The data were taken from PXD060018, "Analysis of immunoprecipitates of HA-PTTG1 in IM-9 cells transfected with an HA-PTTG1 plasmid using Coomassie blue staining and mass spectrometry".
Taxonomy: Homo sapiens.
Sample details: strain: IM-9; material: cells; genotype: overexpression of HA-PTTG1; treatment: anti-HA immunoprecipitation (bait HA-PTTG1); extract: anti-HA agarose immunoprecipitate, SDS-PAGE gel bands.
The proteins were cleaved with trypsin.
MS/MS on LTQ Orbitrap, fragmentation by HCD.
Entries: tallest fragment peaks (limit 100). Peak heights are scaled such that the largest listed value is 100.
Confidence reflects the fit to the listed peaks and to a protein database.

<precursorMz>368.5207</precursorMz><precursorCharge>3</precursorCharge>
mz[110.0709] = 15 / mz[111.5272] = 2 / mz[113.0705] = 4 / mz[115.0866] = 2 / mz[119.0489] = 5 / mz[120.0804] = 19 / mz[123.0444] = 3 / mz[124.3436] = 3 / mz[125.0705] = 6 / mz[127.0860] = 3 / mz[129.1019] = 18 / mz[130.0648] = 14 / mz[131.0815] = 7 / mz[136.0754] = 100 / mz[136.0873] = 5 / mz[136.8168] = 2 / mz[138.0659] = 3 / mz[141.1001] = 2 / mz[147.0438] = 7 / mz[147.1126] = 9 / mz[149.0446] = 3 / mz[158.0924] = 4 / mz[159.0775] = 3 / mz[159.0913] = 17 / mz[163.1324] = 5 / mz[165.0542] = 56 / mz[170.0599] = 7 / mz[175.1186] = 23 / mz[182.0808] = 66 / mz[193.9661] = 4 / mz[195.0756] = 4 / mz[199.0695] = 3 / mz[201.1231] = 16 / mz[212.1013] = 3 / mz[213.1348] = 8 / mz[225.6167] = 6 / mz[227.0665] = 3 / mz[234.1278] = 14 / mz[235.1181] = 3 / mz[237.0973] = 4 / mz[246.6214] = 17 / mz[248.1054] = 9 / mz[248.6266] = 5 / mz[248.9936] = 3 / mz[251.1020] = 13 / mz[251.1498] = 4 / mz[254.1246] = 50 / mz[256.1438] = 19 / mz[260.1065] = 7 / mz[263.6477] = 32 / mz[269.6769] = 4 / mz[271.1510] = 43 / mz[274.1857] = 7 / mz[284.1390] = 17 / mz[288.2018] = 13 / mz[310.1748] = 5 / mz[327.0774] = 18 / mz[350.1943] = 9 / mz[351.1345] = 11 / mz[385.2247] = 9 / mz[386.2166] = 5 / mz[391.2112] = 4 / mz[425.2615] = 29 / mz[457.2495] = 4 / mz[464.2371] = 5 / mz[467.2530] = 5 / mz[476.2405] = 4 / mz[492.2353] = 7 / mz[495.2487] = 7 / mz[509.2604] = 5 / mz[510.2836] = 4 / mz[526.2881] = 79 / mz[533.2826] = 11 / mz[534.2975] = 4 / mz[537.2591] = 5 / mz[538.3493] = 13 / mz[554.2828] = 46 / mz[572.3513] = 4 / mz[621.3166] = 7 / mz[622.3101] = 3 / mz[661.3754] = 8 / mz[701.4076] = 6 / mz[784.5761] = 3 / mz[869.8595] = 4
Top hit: GTEDYIHIR, probability 85%
Modified residues: none
Monoisotopic mass: 1102.5407 Da
Backbone bonds with an ion: 6 of 8
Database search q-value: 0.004
Neutral mass: 1102.540 Da
Specificity: one end was not made by the enzyme
Order not fixed by the main ion series: G1-T2, E3-D4
Identified fragments: {"H immonium": 110.0709, "a2": 131.0815, "Y immonium": 136.0754, "y1-17": 158.0924, "b2": 159.0775, "y1": 175.1186, "y3^2": 213.1348, "y4^2": 269.6769, "y2": 288.2018, "y3": 425.2615, "y7-18^2": 464.2371, "y4": 538.3493, "y5": 701.4076}